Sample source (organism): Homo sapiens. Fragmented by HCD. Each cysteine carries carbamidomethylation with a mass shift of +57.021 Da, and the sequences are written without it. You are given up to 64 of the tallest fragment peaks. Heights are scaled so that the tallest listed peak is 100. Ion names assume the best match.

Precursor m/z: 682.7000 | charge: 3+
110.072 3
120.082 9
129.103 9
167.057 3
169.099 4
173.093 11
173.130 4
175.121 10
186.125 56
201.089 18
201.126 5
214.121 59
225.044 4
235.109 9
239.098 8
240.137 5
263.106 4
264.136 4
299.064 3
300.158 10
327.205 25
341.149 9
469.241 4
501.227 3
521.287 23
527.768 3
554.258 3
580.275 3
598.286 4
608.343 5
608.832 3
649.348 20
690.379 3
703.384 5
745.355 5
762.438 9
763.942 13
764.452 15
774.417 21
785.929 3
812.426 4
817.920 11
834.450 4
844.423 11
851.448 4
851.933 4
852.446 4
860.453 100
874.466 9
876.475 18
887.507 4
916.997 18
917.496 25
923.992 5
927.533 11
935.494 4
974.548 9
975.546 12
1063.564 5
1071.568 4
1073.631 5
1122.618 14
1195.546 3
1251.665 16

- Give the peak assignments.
  175.12 → y1 +R
521.29 → y5
649.35 → y6 +Q
762.44 → y7 +L
876.48 → y8 +N
975.55 → y9 +V
1122.62 → y10 +F
1251.67 → y11 +E
690.38 → y12²⁺ +K
860.45 → y16²⁺
917.00 → y17²⁺ +L
214.12 → b2 +NV
327.21 → b3 +L
1071.57 → b10
774.42 → y14-H2O²⁺
851.45 → y16-H2O²⁺
851.93 → y16-NH3²⁺
527.77 → b10-NH3²⁺
186.13 → a2
341.15 → internal-PGGE
598.29 → internal-PGGEKE
120.08 → F immonium
917.50 → y17²⁺+i

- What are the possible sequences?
  NVLPGGEKEFVNLQGFAAR (confident)

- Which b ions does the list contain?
  b2, b3 and b10.

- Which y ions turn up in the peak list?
  y1, y5, y6, y7, y8, y9, y10, y11, y12, y16 and y17.

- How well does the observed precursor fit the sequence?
  A theoretical m/z of 682.6971 puts the error at +4.3 ppm.